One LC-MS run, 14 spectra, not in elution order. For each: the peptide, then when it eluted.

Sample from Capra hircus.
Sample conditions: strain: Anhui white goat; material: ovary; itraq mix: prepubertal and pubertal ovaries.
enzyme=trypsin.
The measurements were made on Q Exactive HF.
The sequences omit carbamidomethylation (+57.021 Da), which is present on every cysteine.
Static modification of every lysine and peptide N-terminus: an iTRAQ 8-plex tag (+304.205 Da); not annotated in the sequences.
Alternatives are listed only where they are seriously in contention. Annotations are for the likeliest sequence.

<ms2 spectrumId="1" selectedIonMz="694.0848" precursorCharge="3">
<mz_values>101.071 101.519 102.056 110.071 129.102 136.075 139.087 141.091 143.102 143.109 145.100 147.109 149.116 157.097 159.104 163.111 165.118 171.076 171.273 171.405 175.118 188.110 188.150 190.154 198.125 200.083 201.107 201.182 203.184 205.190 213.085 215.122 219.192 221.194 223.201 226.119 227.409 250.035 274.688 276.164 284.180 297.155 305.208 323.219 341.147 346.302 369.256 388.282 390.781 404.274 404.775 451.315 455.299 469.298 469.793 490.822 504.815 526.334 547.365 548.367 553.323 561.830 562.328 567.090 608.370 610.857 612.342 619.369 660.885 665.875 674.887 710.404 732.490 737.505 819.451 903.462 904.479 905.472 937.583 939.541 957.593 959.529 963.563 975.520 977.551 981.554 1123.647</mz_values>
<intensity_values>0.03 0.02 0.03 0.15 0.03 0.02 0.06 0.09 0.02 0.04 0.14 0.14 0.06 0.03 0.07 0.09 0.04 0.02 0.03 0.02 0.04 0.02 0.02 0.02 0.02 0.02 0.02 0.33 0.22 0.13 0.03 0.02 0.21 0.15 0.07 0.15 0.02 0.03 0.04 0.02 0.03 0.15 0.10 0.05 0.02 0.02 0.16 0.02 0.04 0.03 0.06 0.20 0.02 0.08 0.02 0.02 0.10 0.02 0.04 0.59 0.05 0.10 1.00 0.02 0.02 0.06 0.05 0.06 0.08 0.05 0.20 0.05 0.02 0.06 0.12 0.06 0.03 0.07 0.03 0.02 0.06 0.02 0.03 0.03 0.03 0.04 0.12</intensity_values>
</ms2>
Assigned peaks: y1 +K 451.32, y2 +P 548.37, y2^2 274.69, y4 +AI 732.49, y6 +PQ 957.59, b1 +K 737.51, b1^2 369.26, b2^2 +A 404.78, b3 +E 937.58, b3^2 469.30, b4^2 +A 504.82, b5 +D 1123.65, b5^2 562.33, b6^2 +P 610.86, b7^2 +Q 674.89, b8^2 +A 710.40, b5-H2O^2 553.32, b7-H2O^2 665.88, internal DP 213.09, internal PQ 226.12, internal PQA 297.16, immonium Q 101.07, intact tag 305.21
Call: KAEADPQAIPK
Certainty: very high, 99%
Other possibilities: -
Elution time: 28.9 minutes

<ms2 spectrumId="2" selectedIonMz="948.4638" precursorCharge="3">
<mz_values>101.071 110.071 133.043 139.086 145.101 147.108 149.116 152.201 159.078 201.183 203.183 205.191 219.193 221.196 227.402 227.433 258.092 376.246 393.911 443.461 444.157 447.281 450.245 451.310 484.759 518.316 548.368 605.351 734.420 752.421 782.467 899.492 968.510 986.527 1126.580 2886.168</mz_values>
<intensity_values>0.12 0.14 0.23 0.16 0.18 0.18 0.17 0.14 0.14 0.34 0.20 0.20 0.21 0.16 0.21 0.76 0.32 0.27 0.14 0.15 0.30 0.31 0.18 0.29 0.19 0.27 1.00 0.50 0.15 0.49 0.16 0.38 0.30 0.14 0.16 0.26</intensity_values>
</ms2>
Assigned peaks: y1 +K 451.31, y2 +P 548.37, y4 +SF 782.47, b1 +A 376.25, b2 +A 447.28, b3 +A 518.32, b4 +S 605.35, b5 +F 752.42, b6 +F 899.49, b7 +S 986.53, b5-H2O 734.42, b7-H2O 968.51, b9-H2O 1126.58, immonium Q 101.07, immonium C(cam) 133.04
Call: AAASFFSASCVPCADQSSFPK
Certainty: very high, 99%
Other possibilities: -
Elution time: 49.4 minutes

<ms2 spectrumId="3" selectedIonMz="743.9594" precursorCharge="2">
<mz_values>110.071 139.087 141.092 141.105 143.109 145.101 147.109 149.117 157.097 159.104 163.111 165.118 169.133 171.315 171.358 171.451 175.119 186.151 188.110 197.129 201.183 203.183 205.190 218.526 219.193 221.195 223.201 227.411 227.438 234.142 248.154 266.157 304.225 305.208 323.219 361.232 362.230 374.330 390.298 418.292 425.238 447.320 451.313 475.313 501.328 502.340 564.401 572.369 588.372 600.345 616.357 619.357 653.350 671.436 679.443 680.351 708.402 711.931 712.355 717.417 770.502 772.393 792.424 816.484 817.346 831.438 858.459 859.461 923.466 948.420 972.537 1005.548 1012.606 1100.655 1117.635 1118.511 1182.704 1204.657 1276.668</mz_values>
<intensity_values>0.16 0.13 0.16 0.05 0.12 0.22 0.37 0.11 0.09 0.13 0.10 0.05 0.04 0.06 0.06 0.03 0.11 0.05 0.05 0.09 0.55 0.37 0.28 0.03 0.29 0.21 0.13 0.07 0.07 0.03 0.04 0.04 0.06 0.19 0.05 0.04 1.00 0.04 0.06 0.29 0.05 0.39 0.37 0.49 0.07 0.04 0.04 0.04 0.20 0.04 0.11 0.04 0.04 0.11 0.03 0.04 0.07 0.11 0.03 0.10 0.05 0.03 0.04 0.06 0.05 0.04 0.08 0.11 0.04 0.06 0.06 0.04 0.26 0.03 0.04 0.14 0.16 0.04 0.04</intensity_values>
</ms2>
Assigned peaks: y1 +K 451.31, y2 +H 588.37, y3 +E 717.42, y4 +V 816.48, y6 +PV 1012.61, b1 +G 362.23, b2 +I 475.31, b3 +P 572.37, b4 +V 671.44, b5 +V 770.50, a2 447.32, internal PVVE 425.24, immonium H 110.07, intact tag 305.21
Call: GIPVVEHK
Certainty: very high, 99%
Other possibilities: -
Elution time: 30.4 minutes

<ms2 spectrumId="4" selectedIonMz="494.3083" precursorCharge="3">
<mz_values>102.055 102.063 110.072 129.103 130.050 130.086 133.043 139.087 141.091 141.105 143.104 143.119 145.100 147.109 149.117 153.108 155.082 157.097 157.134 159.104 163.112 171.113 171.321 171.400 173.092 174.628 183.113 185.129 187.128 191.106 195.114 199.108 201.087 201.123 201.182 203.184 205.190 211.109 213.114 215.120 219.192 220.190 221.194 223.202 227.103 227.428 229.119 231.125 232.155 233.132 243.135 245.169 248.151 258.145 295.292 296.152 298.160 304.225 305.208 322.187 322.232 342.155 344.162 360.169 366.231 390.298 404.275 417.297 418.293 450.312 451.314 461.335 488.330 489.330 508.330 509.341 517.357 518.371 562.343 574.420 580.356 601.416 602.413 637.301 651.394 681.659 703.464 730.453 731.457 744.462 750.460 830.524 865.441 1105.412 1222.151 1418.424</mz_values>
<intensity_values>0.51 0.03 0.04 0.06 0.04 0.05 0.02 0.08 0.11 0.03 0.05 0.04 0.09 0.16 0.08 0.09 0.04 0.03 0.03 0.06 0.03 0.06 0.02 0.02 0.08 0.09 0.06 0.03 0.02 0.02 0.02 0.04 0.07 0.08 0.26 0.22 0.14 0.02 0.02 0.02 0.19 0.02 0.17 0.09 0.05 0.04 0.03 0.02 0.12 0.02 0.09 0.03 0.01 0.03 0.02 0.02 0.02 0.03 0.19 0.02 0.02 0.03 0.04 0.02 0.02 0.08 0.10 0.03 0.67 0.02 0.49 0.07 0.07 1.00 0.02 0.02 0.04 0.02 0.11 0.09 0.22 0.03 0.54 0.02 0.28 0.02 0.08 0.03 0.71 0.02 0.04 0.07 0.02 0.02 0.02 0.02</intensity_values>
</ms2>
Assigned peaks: y1 +K 451.31, y2 +E 580.36, y3 +A 651.39, y4 +V 750.46, b1 +L 418.29, b2 +A 489.33, b3 +L 602.41, b4 +E 731.46, b5 +V 830.52, y2-H2O 562.34, a1 390.30, a2 461.34, a3 574.42, a4 703.46, internal VA 171.11, internal AE-CO 173.09, internal AE 201.09, immonium E 102.06, intact tag 305.21
Call: LALEVAEK
Certainty: very high, 99%
Other possibilities: -
Elution time: 41.5 minutes

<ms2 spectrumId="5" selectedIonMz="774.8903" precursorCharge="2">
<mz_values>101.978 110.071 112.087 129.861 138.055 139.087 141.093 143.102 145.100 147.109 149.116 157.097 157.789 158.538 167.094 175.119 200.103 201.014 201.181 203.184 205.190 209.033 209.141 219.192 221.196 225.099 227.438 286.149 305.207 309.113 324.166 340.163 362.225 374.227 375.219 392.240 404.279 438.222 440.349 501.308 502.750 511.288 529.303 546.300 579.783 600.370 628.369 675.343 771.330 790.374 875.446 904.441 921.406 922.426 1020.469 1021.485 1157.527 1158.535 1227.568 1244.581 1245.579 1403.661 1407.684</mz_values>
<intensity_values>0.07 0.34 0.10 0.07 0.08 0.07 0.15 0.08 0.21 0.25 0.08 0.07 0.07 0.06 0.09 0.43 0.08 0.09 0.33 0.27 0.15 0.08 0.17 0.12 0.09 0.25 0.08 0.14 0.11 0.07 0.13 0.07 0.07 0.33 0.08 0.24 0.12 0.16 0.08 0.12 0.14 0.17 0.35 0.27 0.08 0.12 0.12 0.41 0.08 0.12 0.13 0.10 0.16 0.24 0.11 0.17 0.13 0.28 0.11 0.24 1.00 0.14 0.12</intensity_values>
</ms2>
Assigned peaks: y1 +R 175.12, y5 546.30, y6 +E 675.34, y7 +D 790.37, y8 +M 921.41, y9 +V 1020.47, y10 +H 1157.53, b1 +S 392.24, b2 +H 529.30, b3 +V 628.37, y2-NH3 286.15, b2-H2O 511.29, a2 501.31, a3 600.37, immonium H 110.07, immonium R-NH3 112.09
Call: SHVMDEATAQR
Certainty: very high, 99%
Other possibilities: -
Elution time: 24.4 minutes

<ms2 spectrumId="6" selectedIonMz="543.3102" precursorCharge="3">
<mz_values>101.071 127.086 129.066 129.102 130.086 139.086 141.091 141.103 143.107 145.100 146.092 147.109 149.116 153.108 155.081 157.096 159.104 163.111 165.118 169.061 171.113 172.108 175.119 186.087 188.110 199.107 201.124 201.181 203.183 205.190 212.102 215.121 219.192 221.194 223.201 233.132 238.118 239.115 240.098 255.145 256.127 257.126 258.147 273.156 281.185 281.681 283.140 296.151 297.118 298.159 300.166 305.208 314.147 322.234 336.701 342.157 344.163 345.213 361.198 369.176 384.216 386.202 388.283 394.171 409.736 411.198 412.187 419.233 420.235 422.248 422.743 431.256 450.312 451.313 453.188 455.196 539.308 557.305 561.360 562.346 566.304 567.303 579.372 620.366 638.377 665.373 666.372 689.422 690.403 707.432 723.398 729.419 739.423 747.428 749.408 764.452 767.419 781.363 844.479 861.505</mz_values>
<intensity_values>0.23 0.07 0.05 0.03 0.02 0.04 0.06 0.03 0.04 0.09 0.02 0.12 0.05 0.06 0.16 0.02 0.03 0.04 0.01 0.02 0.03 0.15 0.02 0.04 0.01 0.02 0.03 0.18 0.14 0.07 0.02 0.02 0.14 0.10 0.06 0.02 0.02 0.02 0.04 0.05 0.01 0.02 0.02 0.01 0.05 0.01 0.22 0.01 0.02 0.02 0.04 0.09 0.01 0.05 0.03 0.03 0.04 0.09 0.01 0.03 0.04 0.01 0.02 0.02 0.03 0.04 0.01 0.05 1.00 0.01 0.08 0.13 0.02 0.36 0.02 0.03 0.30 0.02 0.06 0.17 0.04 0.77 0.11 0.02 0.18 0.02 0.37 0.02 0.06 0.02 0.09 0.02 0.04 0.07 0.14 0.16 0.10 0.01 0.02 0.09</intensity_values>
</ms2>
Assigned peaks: y1 +K 451.31, y2 +Q 579.37, y3 +Q 707.43, y4 +G 764.45, y5 +P 861.51, y5^2 431.26, b1 +D 420.24, b2 +F 567.30, b3 +V 666.37, b4 +T 767.42, y2-H2O 561.36, y2-NH3 562.35, y3-H2O 689.42, y3-NH3 690.40, y4-NH3 747.43, y5-NH3 844.48, y5-NH3^2 422.74, b4-H2O 749.41, a2 539.31, a3 638.38, a4 739.42, internal PG-CO 127.09, internal PG 155.08, internal TP-CO 171.11, internal GQ 186.09, internal TP 199.11, internal VT 201.12, internal TPG-H2O 238.12, internal TPG 256.13, internal PGQ 283.14, internal PGQQ 411.20, immonium Q 101.07, intact tag 305.21
Call: DFVTPGQQK
Certainty: very high, 99%
Other possibilities: -
Elution time: 31.1 minutes

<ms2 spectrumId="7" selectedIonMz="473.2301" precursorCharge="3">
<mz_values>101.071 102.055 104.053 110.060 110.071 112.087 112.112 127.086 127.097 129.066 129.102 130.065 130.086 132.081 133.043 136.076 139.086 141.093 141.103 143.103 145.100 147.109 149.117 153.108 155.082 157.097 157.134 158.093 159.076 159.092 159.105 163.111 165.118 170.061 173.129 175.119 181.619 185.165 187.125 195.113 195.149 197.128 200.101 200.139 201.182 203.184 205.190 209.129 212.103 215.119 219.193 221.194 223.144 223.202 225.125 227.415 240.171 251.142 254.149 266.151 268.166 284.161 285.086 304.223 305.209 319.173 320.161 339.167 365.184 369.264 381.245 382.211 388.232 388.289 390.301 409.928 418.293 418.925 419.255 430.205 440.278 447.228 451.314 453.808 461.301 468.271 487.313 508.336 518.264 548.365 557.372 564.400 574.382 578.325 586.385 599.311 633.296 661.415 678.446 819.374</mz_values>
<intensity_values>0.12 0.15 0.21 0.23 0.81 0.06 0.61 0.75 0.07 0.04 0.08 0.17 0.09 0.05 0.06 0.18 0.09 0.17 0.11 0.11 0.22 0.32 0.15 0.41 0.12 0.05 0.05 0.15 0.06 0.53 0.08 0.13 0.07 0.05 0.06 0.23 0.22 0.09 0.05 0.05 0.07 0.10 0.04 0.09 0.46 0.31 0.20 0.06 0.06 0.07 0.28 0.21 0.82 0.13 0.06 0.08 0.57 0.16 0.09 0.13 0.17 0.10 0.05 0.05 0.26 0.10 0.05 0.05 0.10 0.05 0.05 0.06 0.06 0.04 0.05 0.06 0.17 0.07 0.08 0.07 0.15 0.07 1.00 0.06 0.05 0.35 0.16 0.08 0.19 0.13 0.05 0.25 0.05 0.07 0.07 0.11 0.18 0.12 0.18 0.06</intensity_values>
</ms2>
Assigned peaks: y1 +R 175.12, y3 +SG 319.17, y4 +Q 447.23, y5 +A 518.26, y6 +D 633.30, y7 +W 819.37, b1 +Y 468.27, b2 +M 599.31, y1-NH3 158.09, y4-NH3 430.21, a1 440.28, immonium Q 101.07, immonium M 104.05, immonium R-NH3 112.09, immonium Y 136.08, immonium W 159.09
Call: YMWDAQSGR
Certainty: very high, 99%
Other possibilities: -
Elution time: 34.9 minutes

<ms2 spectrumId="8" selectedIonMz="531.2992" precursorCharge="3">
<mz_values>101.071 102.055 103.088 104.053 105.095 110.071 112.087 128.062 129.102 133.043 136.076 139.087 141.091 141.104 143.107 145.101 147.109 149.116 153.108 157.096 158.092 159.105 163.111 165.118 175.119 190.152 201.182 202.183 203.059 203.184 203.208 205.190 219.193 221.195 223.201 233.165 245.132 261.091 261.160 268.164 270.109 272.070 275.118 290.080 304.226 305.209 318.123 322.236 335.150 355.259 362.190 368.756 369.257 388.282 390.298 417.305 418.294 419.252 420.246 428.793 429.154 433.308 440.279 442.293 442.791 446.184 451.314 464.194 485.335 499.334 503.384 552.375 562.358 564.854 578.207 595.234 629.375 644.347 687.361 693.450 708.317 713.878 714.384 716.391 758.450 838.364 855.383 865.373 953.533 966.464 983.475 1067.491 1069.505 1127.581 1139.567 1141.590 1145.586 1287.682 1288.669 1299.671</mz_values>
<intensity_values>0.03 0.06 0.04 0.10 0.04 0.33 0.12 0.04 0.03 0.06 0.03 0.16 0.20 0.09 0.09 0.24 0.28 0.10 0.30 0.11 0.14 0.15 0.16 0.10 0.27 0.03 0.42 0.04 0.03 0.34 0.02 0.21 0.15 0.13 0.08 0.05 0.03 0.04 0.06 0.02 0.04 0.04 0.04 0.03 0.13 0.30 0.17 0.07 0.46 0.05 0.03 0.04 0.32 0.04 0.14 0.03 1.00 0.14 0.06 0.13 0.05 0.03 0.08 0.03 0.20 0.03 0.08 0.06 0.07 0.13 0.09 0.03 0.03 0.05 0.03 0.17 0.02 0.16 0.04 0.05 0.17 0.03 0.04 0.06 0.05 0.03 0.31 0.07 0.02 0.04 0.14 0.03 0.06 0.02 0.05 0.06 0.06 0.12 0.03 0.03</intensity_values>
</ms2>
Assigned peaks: y1 +R 175.12, y2 +C 335.15, y3 +E 464.19, y4 +M 595.23, y5 +L 708.32, y6 +F 855.38, b1^2 +K 369.26, b2^2 +F 442.79, b3^2 +L 499.33, b4^2 +M 564.85, b5^2 +E 629.38, y1-NH3 158.09, y2-NH3 318.12, y3-H2O 446.18, y4-NH3 578.21, y6-NH3 838.36, immonium E 102.06, immonium M 104.05, immonium R-NH3 112.09, immonium C(cam) 133.04
Call: KFLMECR
Certainty: very high, 99%
Other possibilities: -
Elution time: 33.9 minutes

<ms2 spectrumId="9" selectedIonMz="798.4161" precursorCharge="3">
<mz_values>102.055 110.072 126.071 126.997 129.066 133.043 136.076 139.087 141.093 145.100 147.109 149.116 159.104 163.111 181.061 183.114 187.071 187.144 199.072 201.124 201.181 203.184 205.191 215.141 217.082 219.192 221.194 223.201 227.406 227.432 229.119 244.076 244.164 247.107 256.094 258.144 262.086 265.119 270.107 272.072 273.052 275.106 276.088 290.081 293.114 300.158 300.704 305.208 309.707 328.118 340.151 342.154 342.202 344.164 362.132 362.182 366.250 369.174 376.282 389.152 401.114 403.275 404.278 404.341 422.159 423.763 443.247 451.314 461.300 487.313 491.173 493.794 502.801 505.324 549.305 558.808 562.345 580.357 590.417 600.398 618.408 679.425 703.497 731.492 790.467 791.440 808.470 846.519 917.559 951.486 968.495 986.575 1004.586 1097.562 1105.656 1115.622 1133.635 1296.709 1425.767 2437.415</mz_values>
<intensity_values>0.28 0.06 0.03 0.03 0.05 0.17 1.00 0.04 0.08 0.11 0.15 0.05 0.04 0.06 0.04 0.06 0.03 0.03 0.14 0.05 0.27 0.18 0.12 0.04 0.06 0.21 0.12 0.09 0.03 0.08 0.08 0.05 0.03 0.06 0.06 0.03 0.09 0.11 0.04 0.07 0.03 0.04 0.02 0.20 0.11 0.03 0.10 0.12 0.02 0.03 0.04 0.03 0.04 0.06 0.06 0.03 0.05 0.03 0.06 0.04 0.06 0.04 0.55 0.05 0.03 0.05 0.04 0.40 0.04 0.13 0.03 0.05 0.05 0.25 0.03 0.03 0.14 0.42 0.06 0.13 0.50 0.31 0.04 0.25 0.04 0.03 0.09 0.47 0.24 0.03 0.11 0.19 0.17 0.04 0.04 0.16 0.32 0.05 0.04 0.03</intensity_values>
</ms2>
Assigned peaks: y1 +K 451.31, y2 +E 580.36, y3 +V 679.43, y4 +E 808.47, y5 +C 968.50, b1 +V 404.28, b2 +T 505.32, b3 +L 618.41, b4 +L 731.49, b5 +D 846.52, b6 +A 917.56, b7 +S 1004.59, b8 +E 1133.64, b9 +Y 1296.71, y2-H2O 562.35, y4-H2O 790.47, y4-NH3 791.44, y5-NH3 951.49, b2-H2O 487.31, b3-H2O 600.40, b7-H2O 986.58, b8-H2O 1115.62, a1 376.28, a3 590.42, a4 703.50, internal DA 187.07, internal SE-H2O 199.07, internal LD-CO 201.12, internal SE 217.08, internal LD 229.12, internal EC-CO 262.09, internal EY-CO 265.12, internal EC 290.08, internal EY 293.11, internal LLD 342.20, internal TLLD 443.25, immonium E 102.06, immonium C(cam) 133.04, immonium Y 136.08
Call: VTLLDASEYECEVEK
Certainty: very high, 99%
Other possibilities: -
Elution time: 48.0 minutes

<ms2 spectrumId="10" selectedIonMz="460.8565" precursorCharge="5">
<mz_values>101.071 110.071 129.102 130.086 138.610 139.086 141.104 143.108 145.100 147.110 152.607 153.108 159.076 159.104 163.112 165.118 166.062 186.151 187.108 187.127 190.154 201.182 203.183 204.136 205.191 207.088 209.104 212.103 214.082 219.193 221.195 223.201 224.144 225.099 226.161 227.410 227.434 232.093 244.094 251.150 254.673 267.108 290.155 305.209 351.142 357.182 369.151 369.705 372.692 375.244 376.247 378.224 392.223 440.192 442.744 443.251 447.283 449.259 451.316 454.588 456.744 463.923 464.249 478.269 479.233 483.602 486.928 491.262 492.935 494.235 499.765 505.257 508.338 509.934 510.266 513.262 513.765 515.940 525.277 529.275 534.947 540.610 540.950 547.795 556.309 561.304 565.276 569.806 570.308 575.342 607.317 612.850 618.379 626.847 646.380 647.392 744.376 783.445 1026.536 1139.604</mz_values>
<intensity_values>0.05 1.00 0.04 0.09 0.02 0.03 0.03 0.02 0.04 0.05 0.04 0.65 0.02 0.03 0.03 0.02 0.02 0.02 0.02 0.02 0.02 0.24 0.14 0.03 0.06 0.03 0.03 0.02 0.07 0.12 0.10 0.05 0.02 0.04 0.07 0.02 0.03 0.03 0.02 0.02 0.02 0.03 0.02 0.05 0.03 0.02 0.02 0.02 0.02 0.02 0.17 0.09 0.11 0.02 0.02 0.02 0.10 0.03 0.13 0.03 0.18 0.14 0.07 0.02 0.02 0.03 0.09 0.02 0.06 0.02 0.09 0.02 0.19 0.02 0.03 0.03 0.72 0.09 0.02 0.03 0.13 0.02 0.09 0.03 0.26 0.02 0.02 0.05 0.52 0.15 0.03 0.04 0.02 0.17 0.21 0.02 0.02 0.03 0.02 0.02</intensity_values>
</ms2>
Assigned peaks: y1 +K 451.32, y1^2 226.16, y2 +G 508.34, y2^2 254.67, b1 +A 376.25, b2 +A 447.28, b3 +Q 575.34, b4 +A 646.38, b5 +H 783.45, b5^2 392.22, b6^2 +E 456.74, b7 +N 1026.54, b7^2 513.77, b8 +I 1139.60, b8^2 570.31, b9^2 +I 626.85, b10^3 +H 463.92, b11^3 +S 492.94, b13^3 +SG 540.95, b7-NH3^2 505.26, b8-H2O^2 561.30, internal TG 159.08, internal HS-H2O 207.09, internal AH 209.10, internal SSG-H2O 214.08, internal HS 225.10, internal SSG 232.09, internal EN 244.09, internal IH 251.15, internal HE 267.11, internal HSSG 369.15, internal HENI 494.24, immonium Q 101.07, immonium H 110.07, intact tag 305.21
Call: AAQAHENIIHSSGATGK
Certainty: very high, 99%
Other possibilities: -
Elution time: 24.9 minutes

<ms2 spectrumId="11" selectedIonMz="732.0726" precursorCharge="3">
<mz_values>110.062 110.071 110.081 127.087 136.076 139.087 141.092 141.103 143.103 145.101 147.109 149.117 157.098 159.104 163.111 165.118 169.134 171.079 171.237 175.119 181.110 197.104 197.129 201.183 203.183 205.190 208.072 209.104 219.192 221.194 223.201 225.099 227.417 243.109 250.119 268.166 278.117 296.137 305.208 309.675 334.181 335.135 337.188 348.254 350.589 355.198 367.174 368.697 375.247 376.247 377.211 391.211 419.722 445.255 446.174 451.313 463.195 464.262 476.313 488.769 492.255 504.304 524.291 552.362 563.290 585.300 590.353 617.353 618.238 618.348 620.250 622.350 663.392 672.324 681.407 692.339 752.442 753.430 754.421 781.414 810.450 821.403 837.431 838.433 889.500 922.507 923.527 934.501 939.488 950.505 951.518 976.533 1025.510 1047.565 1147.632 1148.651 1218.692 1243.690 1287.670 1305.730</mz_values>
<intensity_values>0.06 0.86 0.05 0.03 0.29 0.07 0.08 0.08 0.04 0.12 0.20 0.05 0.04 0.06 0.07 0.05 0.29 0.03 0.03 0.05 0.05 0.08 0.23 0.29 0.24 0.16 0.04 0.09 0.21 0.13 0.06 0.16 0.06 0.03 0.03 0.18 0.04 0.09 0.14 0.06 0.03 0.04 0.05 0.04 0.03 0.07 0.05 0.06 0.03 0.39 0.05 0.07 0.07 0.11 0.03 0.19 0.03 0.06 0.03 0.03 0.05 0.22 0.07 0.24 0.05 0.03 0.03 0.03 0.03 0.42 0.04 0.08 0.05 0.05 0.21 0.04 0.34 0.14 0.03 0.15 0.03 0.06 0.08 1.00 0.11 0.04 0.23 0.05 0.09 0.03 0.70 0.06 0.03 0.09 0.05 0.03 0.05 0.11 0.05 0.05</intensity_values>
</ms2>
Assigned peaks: y1 +K 451.31, y2 +T 552.36, y3 +E 681.41, y4 +A 752.44, y5 +H 889.50, y5^2 445.26, y6 +S 976.53, y6^2 488.77, y7 +A 1047.57, y7^2 524.29, y9 +PV 1243.69, y9^2 622.35, b1 +A 376.25, b2 +Q 504.30, b3 +N 618.35, b4 +Y 781.41, b5 +G 838.43, b6 +I 951.52, b8 +PV 1147.63, y3-H2O 663.39, y13-NH3^2 837.43, b5-NH3 821.40, b6-NH3 934.50, a1 348.25, a2 476.31, a3 590.35, a6 923.53, internal PV-CO 169.13, internal SH-CO 197.10, internal PV 197.13, internal HA 209.10, internal SH 225.10, internal QN 243.11, internal GIP 268.17, internal ASH 296.14, internal NYG 335.14, internal PVAS 355.20, internal QNYG 463.20, internal PVASH 492.26, internal PVASHA 563.29, immonium H 110.07, immonium Y 136.08
Call: AQNYGIPVASHAETK
Certainty: very high, 99%
Other possibilities: -
Elution time: 31.9 minutes

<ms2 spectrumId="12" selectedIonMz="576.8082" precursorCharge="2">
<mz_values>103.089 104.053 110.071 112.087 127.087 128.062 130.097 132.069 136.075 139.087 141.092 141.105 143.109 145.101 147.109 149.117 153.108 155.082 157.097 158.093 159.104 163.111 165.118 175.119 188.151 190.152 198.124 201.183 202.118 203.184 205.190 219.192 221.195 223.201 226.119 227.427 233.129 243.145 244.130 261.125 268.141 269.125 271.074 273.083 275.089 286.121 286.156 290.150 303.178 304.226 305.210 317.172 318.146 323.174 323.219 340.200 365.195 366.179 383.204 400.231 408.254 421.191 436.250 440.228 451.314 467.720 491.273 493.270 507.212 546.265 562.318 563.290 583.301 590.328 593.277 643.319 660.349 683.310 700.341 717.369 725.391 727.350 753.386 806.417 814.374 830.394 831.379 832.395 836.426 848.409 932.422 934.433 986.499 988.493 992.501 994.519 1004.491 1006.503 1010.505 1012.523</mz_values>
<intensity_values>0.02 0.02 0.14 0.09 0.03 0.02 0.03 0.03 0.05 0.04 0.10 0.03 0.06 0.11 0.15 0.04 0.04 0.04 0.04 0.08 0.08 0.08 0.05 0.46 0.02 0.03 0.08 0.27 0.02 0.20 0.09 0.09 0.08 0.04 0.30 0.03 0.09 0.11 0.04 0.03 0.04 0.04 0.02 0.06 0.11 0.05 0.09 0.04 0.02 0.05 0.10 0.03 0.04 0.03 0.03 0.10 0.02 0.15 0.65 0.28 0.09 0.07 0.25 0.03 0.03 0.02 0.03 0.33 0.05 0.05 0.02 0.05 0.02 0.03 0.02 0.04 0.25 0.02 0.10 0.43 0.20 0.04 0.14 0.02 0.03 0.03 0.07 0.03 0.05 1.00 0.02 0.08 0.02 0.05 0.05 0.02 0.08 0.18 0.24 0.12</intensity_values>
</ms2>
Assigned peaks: y1 +R 175.12, y2 +Q 303.18, y3 +P 400.23, y4 +Y 563.29, y5 +P 660.35, y6 +G 717.37, b1 +M 436.25, b2 +G 493.27, b3 +P 590.33, b4 +Y 753.39, y1-NH3 158.09, y3-NH3 383.20, y4-NH3 546.27, y5-NH3 643.32, y6-NH3 700.34, a1 408.25, internal GPY 318.15, immonium M 104.05, immonium R-NH3 112.09, immonium Y 136.08
Call: MGPYPQR
Certainty: very high, 99%
Other possibilities: -
Elution time: 26.0 minutes

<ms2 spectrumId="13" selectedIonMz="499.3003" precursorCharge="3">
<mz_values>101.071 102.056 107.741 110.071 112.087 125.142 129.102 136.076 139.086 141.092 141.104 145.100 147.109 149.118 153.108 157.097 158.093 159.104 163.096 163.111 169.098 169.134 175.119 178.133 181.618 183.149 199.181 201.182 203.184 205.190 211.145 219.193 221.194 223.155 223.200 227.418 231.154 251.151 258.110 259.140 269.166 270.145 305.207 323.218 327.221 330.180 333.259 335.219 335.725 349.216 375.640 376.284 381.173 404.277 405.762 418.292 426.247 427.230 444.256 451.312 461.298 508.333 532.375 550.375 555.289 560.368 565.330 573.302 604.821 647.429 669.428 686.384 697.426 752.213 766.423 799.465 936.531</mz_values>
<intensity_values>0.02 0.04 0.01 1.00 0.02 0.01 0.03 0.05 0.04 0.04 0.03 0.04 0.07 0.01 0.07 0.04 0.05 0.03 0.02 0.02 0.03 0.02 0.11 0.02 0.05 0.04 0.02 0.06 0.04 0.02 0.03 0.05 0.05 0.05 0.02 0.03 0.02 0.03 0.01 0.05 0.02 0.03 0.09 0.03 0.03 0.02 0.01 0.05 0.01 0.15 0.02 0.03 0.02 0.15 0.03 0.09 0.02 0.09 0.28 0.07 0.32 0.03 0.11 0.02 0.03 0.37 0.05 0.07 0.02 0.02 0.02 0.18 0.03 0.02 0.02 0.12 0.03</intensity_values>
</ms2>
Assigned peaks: y1 +R 175.12, y4 +PAT 444.26, y5 +E 573.30, y6 +L 686.38, y7 +L 799.47, y8 +H 936.53, b1 +V 404.28, b2 +G 461.30, b3 +V 560.37, b4 +H 697.43, b4^2 349.22, b5^2 +L 405.76, y1-NH3 158.09, y2-NH3 259.14, y3-NH3 330.18, y4-H2O 426.25, y4-NH3 427.23, y5-H2O 555.29, a1 376.28, a3 532.38, internal GV-CO 129.10, internal GV 157.10, internal PA 169.10, internal HL-CO 223.16, internal HL 251.15, internal PAT 270.15, immonium E 102.06, immonium H 110.07, immonium R-NH3 112.09
Call: VGVHLLEPATR
Certainty: very high, 99%
Other possibilities: -
Elution time: 37.3 minutes

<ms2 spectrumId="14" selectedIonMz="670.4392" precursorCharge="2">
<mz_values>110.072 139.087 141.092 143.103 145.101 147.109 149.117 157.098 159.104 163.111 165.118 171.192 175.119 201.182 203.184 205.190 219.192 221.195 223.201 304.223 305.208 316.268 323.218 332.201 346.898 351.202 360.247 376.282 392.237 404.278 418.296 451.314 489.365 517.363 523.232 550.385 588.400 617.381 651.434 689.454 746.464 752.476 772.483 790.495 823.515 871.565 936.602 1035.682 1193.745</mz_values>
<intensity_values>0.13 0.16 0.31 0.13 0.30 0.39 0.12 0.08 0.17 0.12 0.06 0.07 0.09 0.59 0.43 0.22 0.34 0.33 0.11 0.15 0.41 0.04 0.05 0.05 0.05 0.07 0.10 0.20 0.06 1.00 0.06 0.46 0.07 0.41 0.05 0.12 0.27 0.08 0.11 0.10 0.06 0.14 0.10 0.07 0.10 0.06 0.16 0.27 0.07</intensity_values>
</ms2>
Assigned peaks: y1 +K 451.31, y2 +V 550.39, y3 +T 651.43, y4 +T 752.48, y5 +A 823.52, y6 +L 936.60, b1 +V 404.28, b2 +L 517.36, b3 +A 588.40, b4 +T 689.45, b5 +T 790.50, b5-H2O 772.48, a1 376.28, a2 489.37
Call: VLATTVK
Certainty: very high, 99%
Other possibilities: -
Elution time: 35.6 minutes